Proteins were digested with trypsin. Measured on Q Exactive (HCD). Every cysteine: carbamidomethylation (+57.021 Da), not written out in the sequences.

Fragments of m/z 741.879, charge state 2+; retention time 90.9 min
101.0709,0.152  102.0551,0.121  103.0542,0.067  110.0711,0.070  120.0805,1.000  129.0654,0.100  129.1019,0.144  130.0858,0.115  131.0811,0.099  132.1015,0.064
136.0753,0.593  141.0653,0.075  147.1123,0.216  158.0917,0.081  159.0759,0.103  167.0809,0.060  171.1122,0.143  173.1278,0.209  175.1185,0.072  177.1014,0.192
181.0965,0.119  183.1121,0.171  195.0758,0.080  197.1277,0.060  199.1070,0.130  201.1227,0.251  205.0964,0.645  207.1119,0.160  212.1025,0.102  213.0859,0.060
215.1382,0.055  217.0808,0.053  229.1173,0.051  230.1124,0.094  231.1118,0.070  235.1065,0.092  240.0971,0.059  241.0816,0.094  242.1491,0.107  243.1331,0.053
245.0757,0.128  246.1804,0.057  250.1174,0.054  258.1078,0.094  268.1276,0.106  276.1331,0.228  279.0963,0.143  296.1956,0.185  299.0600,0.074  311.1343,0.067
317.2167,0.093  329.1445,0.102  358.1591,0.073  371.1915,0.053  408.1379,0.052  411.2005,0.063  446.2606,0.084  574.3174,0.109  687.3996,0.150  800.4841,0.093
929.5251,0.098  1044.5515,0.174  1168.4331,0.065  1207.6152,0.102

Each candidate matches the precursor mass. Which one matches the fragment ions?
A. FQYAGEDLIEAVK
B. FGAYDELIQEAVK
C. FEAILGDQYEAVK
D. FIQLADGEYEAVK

The answer is B.

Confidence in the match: very high, 99%
Peak annotations:
mz,ion
101.0709,Q immonium
102.0551,E immonium
120.0805,F immonium
129.0654,internal-GA
129.1019,y(1)-H2O+
130.0858,y(1)-NH3+
136.0753,Y immonium
147.1123,y(1)+
171.1122,internal-AV
177.1014,a(2)+
205.0964,b(2)+
207.1119,internal-AY-CO
215.1382,internal-EL-CO
217.0808,internal-DE-CO
230.1124,internal-QE-CO
235.1065,internal-AY
240.0971,internal-QE-H2O
242.1491,internal-IQ
243.1331,internal-EL
245.0757,internal-DE
246.1804,y(2)+
258.1078,internal-QE
276.1331,b(3)+
279.0963,internal-YD
311.1343,internal-QEA-H2O
317.2167,y(3)+
329.1445,internal-QEA
358.1591,internal-DEL
371.1915,internal-IQE
408.1379,internal-YDE
446.2606,y(4)+
574.3174,y(5)+
687.3996,y(6)+
800.4841,y(7)+
929.5251,y(8)+
1044.5515,y(9)+
1207.6152,y(10)+